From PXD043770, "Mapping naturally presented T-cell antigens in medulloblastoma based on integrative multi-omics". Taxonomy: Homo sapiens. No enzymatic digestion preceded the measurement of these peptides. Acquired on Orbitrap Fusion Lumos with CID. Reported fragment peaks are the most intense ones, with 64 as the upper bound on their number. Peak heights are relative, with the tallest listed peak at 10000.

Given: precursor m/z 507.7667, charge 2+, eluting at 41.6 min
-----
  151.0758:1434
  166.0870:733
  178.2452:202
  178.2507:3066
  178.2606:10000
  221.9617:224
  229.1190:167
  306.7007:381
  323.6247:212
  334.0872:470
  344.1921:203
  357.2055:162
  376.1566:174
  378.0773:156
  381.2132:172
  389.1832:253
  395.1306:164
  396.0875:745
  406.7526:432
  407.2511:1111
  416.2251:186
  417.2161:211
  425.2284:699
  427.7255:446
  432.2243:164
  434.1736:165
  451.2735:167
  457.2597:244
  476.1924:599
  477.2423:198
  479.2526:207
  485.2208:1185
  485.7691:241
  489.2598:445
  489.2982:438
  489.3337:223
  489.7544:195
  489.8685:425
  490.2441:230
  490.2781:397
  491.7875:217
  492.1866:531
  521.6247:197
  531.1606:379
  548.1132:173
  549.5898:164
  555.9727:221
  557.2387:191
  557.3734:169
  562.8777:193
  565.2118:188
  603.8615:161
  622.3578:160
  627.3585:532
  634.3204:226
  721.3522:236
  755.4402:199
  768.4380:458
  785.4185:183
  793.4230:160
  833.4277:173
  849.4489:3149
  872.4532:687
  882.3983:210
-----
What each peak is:
ion	m/z
y1	166.09
y3	381.21
y5	622.36
y6	785.42
y7	872.45
b6	634.32
b7	721.35
b8	849.45
b8²⁺	425.23
y7-H2O²⁺	427.73
b8-H2O²⁺	416.23
Peptide call: AASYIQSKF
ID confidence: very high
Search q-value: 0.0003; Protein match: Guanine nucleotide-binding protein G(i) subunit alpha-2 (GNAI2, P04899); Order not fixed by the main ion series: I5-Q6